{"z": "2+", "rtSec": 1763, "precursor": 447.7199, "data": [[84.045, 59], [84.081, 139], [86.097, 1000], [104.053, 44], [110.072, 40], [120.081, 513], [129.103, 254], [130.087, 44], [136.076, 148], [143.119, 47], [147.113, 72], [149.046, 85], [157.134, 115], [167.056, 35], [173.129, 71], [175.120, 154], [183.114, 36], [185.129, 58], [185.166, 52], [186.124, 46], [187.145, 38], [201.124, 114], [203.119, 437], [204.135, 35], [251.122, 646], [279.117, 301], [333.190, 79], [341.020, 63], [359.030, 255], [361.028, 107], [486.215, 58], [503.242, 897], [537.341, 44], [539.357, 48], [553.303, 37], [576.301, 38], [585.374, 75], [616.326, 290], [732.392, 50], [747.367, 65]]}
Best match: FMIPC[+57.0215]AR (very likely, 95%)
Modifications: carbamidomethylation on C5
Molecular formula: C39H63N11O9S2
Error: +0.1 ppm
Backbone bonds with an ion: 4 of 6
Measured neutral mass: 893.425 Da
Peptide ends: one end was not made by the enzyme
Assigned peaks:
y1	175.120
y4	503.242
y5	616.326
y6	747.367
b2	279.117
y4-NH3	486.215
a2	251.122
immonium L/I	86.097
immonium M	104.053
immonium F	120.081

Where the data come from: The peptides come from proteins digested with trypsin. How were the spectra acquired? On Orbitrap Fusion Lumos, using HCD.